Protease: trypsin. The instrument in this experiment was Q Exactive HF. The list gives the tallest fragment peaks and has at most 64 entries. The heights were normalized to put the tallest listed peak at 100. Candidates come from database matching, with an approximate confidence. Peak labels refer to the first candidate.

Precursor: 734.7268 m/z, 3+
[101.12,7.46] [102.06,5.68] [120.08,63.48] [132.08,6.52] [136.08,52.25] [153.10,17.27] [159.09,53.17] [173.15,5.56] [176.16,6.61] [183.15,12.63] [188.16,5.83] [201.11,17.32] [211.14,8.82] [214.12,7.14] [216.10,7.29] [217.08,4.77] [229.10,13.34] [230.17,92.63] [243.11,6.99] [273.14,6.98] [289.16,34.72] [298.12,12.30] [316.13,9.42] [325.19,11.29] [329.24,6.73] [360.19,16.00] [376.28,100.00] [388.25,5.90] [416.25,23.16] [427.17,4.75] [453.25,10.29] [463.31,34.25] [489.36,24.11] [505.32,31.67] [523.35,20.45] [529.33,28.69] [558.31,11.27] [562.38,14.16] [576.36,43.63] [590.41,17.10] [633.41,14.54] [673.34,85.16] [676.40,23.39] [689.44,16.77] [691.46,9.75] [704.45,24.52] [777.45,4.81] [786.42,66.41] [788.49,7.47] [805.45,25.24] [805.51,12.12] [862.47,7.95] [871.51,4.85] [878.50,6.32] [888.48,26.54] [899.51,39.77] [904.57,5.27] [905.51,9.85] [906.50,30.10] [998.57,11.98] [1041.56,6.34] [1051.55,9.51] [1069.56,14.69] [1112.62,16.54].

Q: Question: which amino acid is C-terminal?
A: It is lysine (K).

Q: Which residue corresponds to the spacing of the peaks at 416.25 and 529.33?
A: The gap equals 113.08 and corresponds to leucine or isoleucine (L/I), which has a residue mass of 113.08.

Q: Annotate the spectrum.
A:
376.28	y1
505.32	y2
576.36	y3
689.44	y4
905.51	y6
416.25	b1
529.33	b2
676.40	b3
805.45	b4
906.50	b5
1069.56	b6
558.31	y8-H2O^2+
888.48	b5-H2O
1051.55	b6-H2O
388.25	a1
777.45	a4
878.50	a5
1041.56	a6
201.11	internal PM-CO
217.08	internal SE
229.10	internal PM
298.12	internal PMS-H2O
316.13	internal PMS
102.06	imm E
120.08	imm F
136.08	imm Y
159.09	imm W
230.17	tag ion

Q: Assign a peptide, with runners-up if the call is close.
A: [+229.1629]-WLFETYPMSELAEK[+229.1629] - 0.99
Probably mixed in: [+229.1629]-VNDDIIVNWVNTTLK[+229.1629]/3 at m/z 734.76, with y2 489.36, y3 590.41, b4 673.34, y4 691.46, b5 786.42, b6 899.51, b7 998.57, b8 1112.62